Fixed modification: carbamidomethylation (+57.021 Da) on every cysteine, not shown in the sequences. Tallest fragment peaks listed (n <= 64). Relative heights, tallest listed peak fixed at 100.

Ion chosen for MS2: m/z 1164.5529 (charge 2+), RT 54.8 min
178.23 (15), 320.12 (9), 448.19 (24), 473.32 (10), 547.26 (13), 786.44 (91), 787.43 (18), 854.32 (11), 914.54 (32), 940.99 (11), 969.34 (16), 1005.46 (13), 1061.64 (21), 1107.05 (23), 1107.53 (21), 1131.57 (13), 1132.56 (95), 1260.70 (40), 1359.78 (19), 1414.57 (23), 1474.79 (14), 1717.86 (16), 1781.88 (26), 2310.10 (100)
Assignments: 473.32 = y4+; 786.44 = y7+; 914.54 = y8+; 1260.70 = y11+; 1359.78 = y12+; 1474.79 = y13+; 1781.88 = y15+; 1107.05 = y19++; 320.12 = b3+; 448.19 = b4+; 547.26 = b5+; 854.32 = b7+; 969.34 = b8+; 1414.57 = b12+; 1132.56 = p-CH4SO++
Match: DGFQVCM[Oxidation]DVAQFKPSELNVK
Assignment confidence: good
PTMs: oxidation on M7; Calculated monoisotopic mass: 2327.0926 Da; Precursor mass error: -0.6 ppm; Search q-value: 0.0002; Protein: Heat shock protein 26 (Hsp26, P02517); Taxon: Drosophila melanogaster

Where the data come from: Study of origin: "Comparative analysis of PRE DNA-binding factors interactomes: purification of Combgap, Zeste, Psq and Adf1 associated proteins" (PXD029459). The sample material stems from Drosophila melanogaster. Conditions of this sample: strain: S2 cells; material: nuclear extract; extract: immunoprecipitation eluate. Digestion was done with trypsin. For these measurements the instrument was Orbitrap Fusion Lumos.